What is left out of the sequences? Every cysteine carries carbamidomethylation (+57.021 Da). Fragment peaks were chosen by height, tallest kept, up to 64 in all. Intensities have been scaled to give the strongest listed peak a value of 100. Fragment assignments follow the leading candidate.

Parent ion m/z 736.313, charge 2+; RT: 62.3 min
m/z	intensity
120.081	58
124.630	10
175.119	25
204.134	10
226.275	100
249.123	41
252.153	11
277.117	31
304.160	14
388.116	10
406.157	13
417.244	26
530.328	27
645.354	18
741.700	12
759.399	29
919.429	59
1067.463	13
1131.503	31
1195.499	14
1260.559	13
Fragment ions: immonium F at 120.08, y1 at 175.12, a2 at 249.12, b2 at 277.12, y2 at 304.16, b3 at 406.16, y3 at 417.24, y4 at 530.33, y5 at 645.35, y6 at 759.40, y7 at 919.43, y9-CH4SO at 1131.50, y9 at 1195.50
Rank 1: FEEM[+15.9949]CNDLLER
Confidence: 0.99
Mods: oxidation on M4
Monoisotopic mass: 1470.6119 Da
Bond coverage: 9 of 10
Neutral mass: 1470.611 Da

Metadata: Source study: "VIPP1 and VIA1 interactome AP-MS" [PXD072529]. Species listed for the study: Synechocystis sp. PCC 6803 and Chlamydomonas reinhardtii. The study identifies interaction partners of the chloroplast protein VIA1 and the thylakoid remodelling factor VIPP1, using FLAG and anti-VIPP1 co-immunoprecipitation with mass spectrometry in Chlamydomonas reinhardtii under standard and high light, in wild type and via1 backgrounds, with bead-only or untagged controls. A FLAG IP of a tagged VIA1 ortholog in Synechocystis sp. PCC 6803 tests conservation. Recorded for this sample: extract: co-immunoprecipitation eluate, in-gel trypsin digest. Protein digestion was performed with trypsin. Method used for fragmentation: HCD.